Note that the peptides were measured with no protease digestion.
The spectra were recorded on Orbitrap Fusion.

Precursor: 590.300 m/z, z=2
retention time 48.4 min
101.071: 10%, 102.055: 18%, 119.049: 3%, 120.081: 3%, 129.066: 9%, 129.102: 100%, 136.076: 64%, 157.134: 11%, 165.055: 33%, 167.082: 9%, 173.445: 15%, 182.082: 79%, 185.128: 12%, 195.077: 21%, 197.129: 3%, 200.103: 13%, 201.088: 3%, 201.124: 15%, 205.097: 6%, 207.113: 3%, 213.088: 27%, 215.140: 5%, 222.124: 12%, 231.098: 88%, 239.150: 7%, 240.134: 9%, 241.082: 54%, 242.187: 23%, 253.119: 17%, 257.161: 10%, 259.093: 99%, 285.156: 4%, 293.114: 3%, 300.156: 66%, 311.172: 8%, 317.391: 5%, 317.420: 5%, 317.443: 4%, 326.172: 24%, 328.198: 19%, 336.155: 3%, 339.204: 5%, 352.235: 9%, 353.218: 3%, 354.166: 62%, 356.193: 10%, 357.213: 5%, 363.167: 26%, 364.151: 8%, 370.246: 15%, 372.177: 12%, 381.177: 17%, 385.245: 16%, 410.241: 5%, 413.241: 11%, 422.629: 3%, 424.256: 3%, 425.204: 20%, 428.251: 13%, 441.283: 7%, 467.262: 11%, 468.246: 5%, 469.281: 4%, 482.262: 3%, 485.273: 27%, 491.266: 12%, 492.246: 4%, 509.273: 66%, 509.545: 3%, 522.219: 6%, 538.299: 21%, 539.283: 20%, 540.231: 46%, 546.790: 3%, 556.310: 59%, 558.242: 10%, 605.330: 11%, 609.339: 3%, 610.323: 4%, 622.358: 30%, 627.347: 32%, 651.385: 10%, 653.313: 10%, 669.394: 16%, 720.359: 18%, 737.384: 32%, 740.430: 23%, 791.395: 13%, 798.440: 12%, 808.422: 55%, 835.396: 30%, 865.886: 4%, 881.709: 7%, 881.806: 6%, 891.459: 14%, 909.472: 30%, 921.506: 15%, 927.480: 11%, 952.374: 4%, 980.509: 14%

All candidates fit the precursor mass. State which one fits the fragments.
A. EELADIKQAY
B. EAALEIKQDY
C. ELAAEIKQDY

Pick A, EELADIKQAY. Count of matched b and y ions: 12 for A, 3 for B and 2 for C.

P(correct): 99%
Identified fragments: immonium Q (101.07), a1 (102.06), immonium Y (136.08), int(LA-CO) (157.13), y1 (182.08), int(LA) (185.13), int(QA) (200.10), a2 (231.10), b2-H2O (241.08), int(IK) (242.19), y2 (253.12), int(KQ) (257.16), b2 (259.09), int(LAD) (300.16), int(KQA) (328.20), b3-H2O (354.17), int(DIK) (357.21), y3-H2O (363.17), y3-NH3 (364.15), int(IKQ) (370.25), b3 (372.18), y3 (381.18), int(LADI) (413.24), b4-H2O (425.20), int(ADIK) (428.25), int(IKQA) (441.28), int(DIKQ) (485.27), y4-H2O (491.27), y4-NH3 (492.25), y4 (509.27), b5-H2O (540.23), b5 (558.24), y5-NH3 (605.33), y5 (622.36), b6-H2O (653.31), y6-NH3 (720.36), y6 (737.38), y7-NH3 (791.40), y7 (808.42), b8-H2O (909.47), y8 (921.51), b8 (927.48), b9-H2O (980.51)